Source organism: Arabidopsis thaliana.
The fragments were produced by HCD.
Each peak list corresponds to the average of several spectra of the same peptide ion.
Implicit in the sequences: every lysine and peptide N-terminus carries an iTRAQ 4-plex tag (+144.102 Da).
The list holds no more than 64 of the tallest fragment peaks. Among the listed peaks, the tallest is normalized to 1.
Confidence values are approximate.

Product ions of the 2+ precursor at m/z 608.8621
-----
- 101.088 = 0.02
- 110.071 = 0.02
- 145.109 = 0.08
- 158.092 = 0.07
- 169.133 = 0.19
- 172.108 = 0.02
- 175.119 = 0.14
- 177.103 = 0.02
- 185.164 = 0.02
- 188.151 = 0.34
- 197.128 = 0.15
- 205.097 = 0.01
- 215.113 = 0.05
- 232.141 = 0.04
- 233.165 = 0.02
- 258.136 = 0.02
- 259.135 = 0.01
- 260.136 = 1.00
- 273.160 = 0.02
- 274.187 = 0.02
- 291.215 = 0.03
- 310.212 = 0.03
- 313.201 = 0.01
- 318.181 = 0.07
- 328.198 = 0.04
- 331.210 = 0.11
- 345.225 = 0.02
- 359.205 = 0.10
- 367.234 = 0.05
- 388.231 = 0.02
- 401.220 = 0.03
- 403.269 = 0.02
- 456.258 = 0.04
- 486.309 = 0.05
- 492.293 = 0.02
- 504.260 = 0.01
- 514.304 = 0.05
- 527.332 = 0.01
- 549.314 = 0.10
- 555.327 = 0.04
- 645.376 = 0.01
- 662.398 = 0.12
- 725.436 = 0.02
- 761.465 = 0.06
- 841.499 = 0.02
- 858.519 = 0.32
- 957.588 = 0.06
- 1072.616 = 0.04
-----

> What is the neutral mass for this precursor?
The expression (m/z − 1.00728) × 2 evaluates to 1215.710 Da.

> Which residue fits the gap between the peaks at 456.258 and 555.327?
Here the gap is 99.069, a match for valine (V) with its residue mass of 99.068.

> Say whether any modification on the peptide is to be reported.
No, none.

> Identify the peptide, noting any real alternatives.
DVPVIGFIGR (very strong, 99%)

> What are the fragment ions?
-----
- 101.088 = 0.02 ?
- 110.071 = 0.02 ?
- 145.109 = 0.08 whole tag
- 158.092 = 0.07 y1-NH3
- 169.133 = 0.19 int(VP-CO)
- 172.108 = 0.02 ?
- 175.119 = 0.14 y1
- 177.103 = 0.02 int(GF-CO)
- 185.164 = 0.02 ?
- 188.151 = 0.34 ?
- 197.128 = 0.15 int(VP)
- 205.097 = 0.01 int(GF)
- 215.113 = 0.05 y2-NH3
- 232.141 = 0.04 y2
- 233.165 = 0.02 ?
- 258.136 = 0.02 ?
- 259.135 = 0.01 ?
- 260.136 = 1.00 b1
- 273.160 = 0.02 ?
- 274.187 = 0.02 ?
- 291.215 = 0.03 ?
- 310.212 = 0.03 int(PVI)
- 313.201 = 0.01 ?
- 318.181 = 0.07 int(IGF)
- 328.198 = 0.04 y3-NH3
- 331.210 = 0.11 a2
- 345.225 = 0.02 y3
- 359.205 = 0.10 b2
- 367.234 = 0.05 int(PVIG)
- 388.231 = 0.02 ?
- 401.220 = 0.03 ?
- 403.269 = 0.02 ?
- 456.258 = 0.04 b3
- 486.309 = 0.05 ?
- 492.293 = 0.02 y4
- 504.260 = 0.01 ?
- 514.304 = 0.05 int(PVIGF)
- 527.332 = 0.01 a4
- 549.314 = 0.10 y5
- 555.327 = 0.04 b4
- 645.376 = 0.01 y6-NH3
- 662.398 = 0.12 y6
- 725.436 = 0.02 b6
- 761.465 = 0.06 y7
- 841.499 = 0.02 y8-NH3
- 858.519 = 0.32 y8
- 957.588 = 0.06 y9
- 1072.616 = 0.04 ?
-----